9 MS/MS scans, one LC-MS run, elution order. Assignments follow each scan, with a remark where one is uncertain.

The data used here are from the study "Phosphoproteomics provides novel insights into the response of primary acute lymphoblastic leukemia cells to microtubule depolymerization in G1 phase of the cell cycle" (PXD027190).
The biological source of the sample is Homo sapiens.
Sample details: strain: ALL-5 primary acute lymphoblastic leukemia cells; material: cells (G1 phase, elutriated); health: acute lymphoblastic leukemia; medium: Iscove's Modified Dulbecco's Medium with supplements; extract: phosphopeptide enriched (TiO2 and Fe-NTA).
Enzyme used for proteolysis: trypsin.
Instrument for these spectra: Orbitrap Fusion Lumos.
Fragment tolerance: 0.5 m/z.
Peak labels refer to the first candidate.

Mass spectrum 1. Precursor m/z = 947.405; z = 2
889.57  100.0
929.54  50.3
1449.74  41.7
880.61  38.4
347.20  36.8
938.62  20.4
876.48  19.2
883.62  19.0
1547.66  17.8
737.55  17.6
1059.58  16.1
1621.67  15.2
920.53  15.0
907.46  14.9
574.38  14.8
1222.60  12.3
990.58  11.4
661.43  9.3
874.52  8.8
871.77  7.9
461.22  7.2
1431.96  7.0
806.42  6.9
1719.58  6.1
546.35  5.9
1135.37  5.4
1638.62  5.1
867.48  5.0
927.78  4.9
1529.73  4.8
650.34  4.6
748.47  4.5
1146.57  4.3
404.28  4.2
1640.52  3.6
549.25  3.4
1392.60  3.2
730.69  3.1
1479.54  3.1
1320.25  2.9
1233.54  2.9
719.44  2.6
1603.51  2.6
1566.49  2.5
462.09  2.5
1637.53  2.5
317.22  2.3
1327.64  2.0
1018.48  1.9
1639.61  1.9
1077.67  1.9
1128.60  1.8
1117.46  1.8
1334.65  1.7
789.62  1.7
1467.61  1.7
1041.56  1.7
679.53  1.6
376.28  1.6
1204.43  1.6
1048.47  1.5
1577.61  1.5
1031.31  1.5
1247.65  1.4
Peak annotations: y3 +GDR 347.20; y5 +SD 549.25; y6 +T 650.34; y11 1233.54; b1 +[TMT6plex]-S 317.22; b2 +S 404.28; b3 +G 461.22; b4 +I 574.38; b5 +S 661.43; b6 +S 748.47; b7 +Q 876.48; b8 +N 990.58; b13 1547.66; b15 +GD 1719.58; y7-H3PO4 719.44; y8-H3PO4 806.42; y9-H3PO4 920.53; y10-H3PO4 1048.47; y11-H3PO4 1135.37; y12-H3PO4 1222.60; y14-H3PO4 1392.60; y15-H3PO4 1479.54; b9-H2O 1059.58; b10-H3PO4 1146.57; b11-H3PO4 1247.65; b11-H2O 1327.64; b12-H3PO4 1334.65; b13-H3PO4 1449.74; b13-H2O 1529.73; b15-H3PO4 1621.67; a2 376.28; a4 546.35; p-H2O 2+ 938.62
Putative peptide: [TMT6plex]-SSGISSQNSS[Phospho]TSDGDR - 0.50 or [TMT6plex]-SSGISSQNS[Phospho]STSDGDR - 0.45

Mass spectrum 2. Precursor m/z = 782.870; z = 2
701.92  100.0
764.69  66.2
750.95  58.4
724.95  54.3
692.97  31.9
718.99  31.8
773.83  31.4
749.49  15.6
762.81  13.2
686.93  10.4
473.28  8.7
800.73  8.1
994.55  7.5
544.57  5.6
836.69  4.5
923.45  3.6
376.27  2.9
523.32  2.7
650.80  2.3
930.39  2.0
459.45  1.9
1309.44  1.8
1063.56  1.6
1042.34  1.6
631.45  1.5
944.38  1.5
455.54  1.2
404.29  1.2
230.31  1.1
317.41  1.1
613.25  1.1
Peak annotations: y2 +M[Oxidation]K[TMT6plex] 523.32; y4 +PE 749.49; y6 +SS 923.45; y7 +A 994.55; b2 +[TMT6plex]-SS 404.29; b8 1042.34; y8-H3PO4 1063.56; b3-H3PO4 473.28; b5-H3PO4 631.45; b8-H3PO4 944.38; p-H2O 2+ 773.83
Putative peptide: [TMT6plex]-SSS[Phospho]ASSPEM[Oxidation]K[TMT6plex] - 0.85

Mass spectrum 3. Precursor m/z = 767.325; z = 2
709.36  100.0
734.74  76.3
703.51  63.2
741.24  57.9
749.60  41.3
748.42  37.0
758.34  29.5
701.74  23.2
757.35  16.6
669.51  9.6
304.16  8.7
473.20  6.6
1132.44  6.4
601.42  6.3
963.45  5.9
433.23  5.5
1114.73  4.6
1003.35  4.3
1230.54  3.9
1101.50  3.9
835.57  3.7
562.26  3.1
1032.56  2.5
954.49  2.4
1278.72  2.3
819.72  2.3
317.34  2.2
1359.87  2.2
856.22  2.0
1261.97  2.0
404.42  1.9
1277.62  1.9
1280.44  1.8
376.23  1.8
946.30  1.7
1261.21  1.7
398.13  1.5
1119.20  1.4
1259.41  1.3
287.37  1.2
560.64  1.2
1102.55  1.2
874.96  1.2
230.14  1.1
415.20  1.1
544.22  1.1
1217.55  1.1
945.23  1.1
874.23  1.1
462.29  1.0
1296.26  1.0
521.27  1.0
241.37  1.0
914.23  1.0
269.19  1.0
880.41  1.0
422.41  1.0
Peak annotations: y2 +ER 304.16; y3 +E 433.23; y4 +E 562.26; y5 +W 748.42; y6 +S 835.57; y7 +Q 963.45; b1 +[TMT6plex]-S 317.34; b7 1101.50; b8 +E 1230.54; y8-H3PO4 1032.56; b3-H3PO4 473.20; b4-H3PO4 601.42; b6-H2O 954.49; b8-H3PO4 1132.44; p-H2O 2+ 758.34; b7 iso1 1102.55
Putative peptide: [TMT6plex]-SSS[Phospho]QSWEEER - 0.95

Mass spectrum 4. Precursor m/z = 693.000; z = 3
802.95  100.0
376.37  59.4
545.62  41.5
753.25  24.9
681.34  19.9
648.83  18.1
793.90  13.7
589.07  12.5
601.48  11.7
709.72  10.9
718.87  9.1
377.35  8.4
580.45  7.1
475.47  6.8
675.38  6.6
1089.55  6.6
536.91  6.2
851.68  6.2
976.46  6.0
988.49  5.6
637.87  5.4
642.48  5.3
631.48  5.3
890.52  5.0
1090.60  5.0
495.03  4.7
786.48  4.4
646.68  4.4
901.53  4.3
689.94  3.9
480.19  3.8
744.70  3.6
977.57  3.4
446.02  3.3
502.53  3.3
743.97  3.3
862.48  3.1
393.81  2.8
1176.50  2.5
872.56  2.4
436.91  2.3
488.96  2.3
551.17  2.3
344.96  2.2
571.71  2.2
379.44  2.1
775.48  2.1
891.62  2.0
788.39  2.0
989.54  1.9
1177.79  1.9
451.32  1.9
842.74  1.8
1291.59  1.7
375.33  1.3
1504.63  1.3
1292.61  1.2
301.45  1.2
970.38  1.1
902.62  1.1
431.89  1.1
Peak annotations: y1 +K[TMT6plex] 376.37; y2 +V 475.47; y3 +S[Phospho] 642.48; y5 +SG 786.48; y5 2+ 393.81; y6 +D 901.53; y7 +S 988.49; y7 2+ 495.03; b6 775.48; b7 +S 862.48; b8 +N 976.46; b8 2+ 488.96; b9 +L 1089.55; b9 2+ 545.62; b10 +S 1176.50; b10 2+ 589.07; b11 +D 1291.59; b11 2+ 646.68; b12 2+ +S 689.94; b15 2+ +GS[Phospho]V 851.68; y4-H3PO4 601.48; y5-H3PO4 2+ 344.96; y7-H3PO4 890.52; y7-H3PO4 2+ 446.02; b13-H2O 2+ 709.72; b14-H3PO4 1504.63; b14-H3PO4 2+ 753.25; y1 iso1 377.35; y7-H3PO4 iso1 891.62; y6 iso1 902.62; b8 iso1 977.57; y7 iso1 989.54; b9 iso1 1090.60; b11 iso1 1292.61
Putative peptide: [TMT6plex]-TGNESGSNLSDSGS[Phospho]VK[TMT6plex] - 0.95

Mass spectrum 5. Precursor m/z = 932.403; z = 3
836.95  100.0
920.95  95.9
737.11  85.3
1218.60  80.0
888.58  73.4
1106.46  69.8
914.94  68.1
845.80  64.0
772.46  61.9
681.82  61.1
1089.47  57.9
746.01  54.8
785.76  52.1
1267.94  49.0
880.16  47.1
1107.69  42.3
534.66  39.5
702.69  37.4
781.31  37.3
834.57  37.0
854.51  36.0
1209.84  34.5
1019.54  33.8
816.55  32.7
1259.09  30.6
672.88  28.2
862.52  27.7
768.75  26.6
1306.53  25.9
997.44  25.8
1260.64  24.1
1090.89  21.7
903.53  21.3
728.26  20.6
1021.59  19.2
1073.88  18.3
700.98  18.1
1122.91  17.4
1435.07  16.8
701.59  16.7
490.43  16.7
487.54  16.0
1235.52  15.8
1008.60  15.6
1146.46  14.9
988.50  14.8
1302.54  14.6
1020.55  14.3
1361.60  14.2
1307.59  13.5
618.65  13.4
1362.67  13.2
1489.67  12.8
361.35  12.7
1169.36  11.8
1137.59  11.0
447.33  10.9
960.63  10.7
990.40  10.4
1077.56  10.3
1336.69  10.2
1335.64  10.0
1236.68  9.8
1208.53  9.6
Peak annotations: y3 +VSR 361.35; y4 +E 490.43; y8 1019.54; y9 +S 1106.46; y10 +E 1235.52; y11 +A 1306.53; y14 2+ +TGA 768.75; y19 2+ 990.40; b3 +[TMT6plex]-AAD 487.54; b5 +SQ 702.69; b6 +N 816.55; b7 +S 903.53; b8 +G 960.63; b11 +EGN 1260.64; b12 +T 1361.60; b14 +GA 1489.67; b15 2+ +A 781.31; b16 2+ +E 845.80; b23 2+ 1267.94; y7-H3PO4 834.57; y9-H3PO4 1008.60; y10-H3PO4 1137.59; y11-H3PO4 1208.53; y13-H3PO4 1336.69; b13-H2O 2+ 700.98; b17-H2O 2+ 880.16; b22-H3PO4 2+ 1169.36; y10 2+ or y5 618.65; b20 2+ or b9 1089.47; y8 iso1 1020.55; y10 iso1 1236.68; y11 iso1 1307.59; b12 iso1 1362.67
Putative peptide: [TMT6plex]-AADSQNSGEGNTGAAESSFS[Phospho]QEVSR - 0.75 or [TMT6plex]-AADSQNSGEGNTGAAESS[Phospho]FSQEVSR - 0.10 or [TMT6plex]-AADSQNSGEGNTGAAESSFSQEVS[Phospho]R - 0.10

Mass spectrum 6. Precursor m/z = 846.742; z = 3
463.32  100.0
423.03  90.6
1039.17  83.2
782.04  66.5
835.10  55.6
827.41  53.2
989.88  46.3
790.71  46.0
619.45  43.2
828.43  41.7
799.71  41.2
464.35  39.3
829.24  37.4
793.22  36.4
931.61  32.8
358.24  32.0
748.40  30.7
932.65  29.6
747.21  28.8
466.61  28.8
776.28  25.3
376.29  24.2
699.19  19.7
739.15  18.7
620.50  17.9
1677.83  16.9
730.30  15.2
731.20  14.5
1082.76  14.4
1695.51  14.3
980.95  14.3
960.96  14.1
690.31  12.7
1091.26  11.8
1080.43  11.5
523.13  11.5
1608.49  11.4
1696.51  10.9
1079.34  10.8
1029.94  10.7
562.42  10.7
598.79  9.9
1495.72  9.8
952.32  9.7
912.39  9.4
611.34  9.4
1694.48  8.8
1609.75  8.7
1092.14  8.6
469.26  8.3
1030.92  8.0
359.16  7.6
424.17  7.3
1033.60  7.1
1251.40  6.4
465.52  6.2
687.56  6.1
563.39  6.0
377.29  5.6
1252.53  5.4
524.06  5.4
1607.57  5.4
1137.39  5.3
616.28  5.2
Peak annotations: y1 +K[TMT6plex] 376.29; y2 +S 463.32; y3 +V 562.42; y4 +G 619.45; y6 2+ +PQ 423.03; y7 +S 931.61; y8 2+ +L 523.13; y10 2+ +GE 616.28; y13 2+ +GDG 730.30; y20 2+ 1091.26; b1 +[TMT6plex]-Q 358.24; b8 1079.34; b10 +GD 1251.40; b14 1607.57; b4-H3PO4 611.34; b13-H3PO4 2+ 699.19; b19-H3PO4 2+ or y18-H2O 2+ 989.88; b19-H2O 2+ or b19-NH3 2+ 1029.94; b1 iso1 359.16; y1 iso1 377.29; y2 iso1 464.35; y4 iso1 620.50; b10 iso1 1252.53
Putative peptide: [TMT6plex]-QPSS[Phospho]PSGEGDGGELSPQGVSK[TMT6plex] - 0.70 or [TMT6plex]-QPS[Phospho]SPSGEGDGGELSPQGVSK[TMT6plex] - 0.20 or [TMT6plex]-QPSSPS[Phospho]GEGDGGELSPQGVSK[TMT6plex] - 0.10

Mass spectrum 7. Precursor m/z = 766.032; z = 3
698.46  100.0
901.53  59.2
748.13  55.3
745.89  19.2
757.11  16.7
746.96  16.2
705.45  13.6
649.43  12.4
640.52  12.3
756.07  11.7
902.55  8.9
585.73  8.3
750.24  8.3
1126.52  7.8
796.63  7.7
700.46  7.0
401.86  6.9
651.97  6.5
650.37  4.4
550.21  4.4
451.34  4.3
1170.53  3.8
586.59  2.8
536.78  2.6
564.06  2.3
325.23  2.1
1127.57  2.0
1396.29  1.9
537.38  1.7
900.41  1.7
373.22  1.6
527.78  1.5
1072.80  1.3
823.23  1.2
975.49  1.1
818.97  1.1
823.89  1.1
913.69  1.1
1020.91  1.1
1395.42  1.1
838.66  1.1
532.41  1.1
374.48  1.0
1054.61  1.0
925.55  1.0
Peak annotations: y10 1170.53; y10 2+ 585.73; y12 2+ +PQ 698.46; y14 2+ +PV 796.63; b5 705.45; b7 +PV 901.53; b7 2+ 451.34; b9 +PQ 1126.52; b9 2+ 564.06; y9-H3PO4 975.49; y10-H3PO4 2+ 536.78; y12-H3PO4 2+ 649.43; y13 2+ or y6 748.13; b7 iso1 902.55; b9 iso1 1127.57
Putative peptide: [TMT6plex]-SSSTLPVPQPS[Phospho]SAPPT[Phospho]PTR - 0.50 or [TMT6plex]-SSSTLPVPQPSS[Phospho]APPT[Phospho]PTR - 0.45

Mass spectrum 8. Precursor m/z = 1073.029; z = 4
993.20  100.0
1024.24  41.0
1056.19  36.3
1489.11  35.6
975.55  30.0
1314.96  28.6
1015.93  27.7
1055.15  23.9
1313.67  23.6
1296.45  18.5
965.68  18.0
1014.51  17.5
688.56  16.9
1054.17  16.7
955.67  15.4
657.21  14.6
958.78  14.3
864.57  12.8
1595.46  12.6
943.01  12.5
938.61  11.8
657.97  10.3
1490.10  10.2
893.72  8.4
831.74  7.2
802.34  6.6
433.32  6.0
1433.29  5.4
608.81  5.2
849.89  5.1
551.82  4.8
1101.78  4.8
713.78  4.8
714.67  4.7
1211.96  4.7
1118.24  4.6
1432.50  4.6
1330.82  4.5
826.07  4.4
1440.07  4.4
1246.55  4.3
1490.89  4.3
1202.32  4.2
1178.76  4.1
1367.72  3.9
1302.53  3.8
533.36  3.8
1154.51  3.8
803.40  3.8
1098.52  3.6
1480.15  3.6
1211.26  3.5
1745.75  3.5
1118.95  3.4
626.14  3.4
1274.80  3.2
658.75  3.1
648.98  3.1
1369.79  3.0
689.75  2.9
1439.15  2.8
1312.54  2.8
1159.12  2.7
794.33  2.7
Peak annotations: y2 +GK[TMT6plex] 433.32; y5 +PSA 688.56; y6 +N 802.34; y9 +PTT 1101.78; y10 2+ +D 608.81; y11 +P 1313.67; y11 2+ 657.21; b15 2+ 1118.24; b17 2+ +AD 1211.26; b18 2+ +A 1246.55; b19 2+ +V 1296.45; b22 2+ +SGQ 1432.50; b23 2+ +L 1489.11; b23-H3PO4 2+ 1440.07; y5 iso1 689.75; y6 iso1 803.40
Putative peptide: [TMT6plex]-YTLENK[TMT6plex]EEGSLS[Phospho]DTEADAVSGQLPDPTTNPSAGK[TMT6plex] - 0.25 or [TMT6plex]-Y[Phospho]TLENK[TMT6plex]EEGSLSDTEADAVSGQLPDPTTNPSAGK[TMT6plex] - 0.25 or [TMT6plex]-YTLENK[TMT6plex]EEGS[Phospho]LSDTEADAVSGQLPDPTTNPSAGK[TMT6plex] - 0.25 or [TMT6plex]-YTLENK[TMT6plex]EEGSLSDT[Phospho]EADAVSGQLPDPTTNPSAGK[TMT6plex] - 0.05

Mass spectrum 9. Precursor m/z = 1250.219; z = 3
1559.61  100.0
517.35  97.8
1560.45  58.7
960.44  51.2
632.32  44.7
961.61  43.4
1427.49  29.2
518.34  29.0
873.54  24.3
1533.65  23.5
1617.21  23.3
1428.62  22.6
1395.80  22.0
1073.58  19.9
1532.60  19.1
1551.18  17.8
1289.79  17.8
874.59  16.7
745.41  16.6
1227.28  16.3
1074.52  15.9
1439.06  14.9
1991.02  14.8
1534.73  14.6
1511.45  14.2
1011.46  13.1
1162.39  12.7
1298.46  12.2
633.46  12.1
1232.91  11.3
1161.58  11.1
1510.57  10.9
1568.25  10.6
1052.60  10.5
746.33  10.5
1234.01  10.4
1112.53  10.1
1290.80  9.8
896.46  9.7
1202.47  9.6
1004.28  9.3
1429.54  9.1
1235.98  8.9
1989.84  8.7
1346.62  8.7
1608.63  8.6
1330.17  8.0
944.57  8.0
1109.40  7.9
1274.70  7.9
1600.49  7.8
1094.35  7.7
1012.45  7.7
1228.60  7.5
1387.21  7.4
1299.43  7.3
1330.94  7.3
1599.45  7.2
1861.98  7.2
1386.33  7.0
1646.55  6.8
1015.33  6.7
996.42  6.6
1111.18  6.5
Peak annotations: y5 517.35; y6 +D 632.32; y7 +L 745.41; y8 +Q 873.54; y9 +S 960.44; y10 +L 1073.58; y11 +E 1202.47; y14 +DQS 1532.60; y17 2+ +ELL 944.57; y21 2+ 1161.58; b6 896.46; b7 +D 1011.46; b8 +T 1112.53; b9 +D 1227.28; b10 +A 1298.46; b13 +EGD 1599.45; b15 +DF 1861.98; b16 +E 1991.02; b17 2+ +L 1052.60; b18 2+ +L 1109.40; b24 2+ 1439.06; b26 2+ +QL 1559.61; b8-H2O 1094.35; b23-H2O 2+ 1386.33; b26-H3PO4 2+ 1510.57; y12 or b22-H3PO4 2+ 1289.79; b11 or y26 2+ 1427.49; y5 iso1 518.34; y6 iso1 633.46; y7 iso1 746.33; y8 iso1 874.59; b7 iso1 1012.45; y10 iso1 1074.52; b10 iso1 1299.43; b13 iso1 1600.49
Putative peptide: [TMT6plex]-S[Phospho]PSSDLDTDAEGDDFELLDQSELSQLDPASSR - 0.60 or [TMT6plex]-SPSS[Phospho]DLDTDAEGDDFELLDQSELSQLDPASSR - 0.20 or [TMT6plex]-SPS[Phospho]SDLDTDAEGDDFELLDQSELSQLDPASSR - 0.15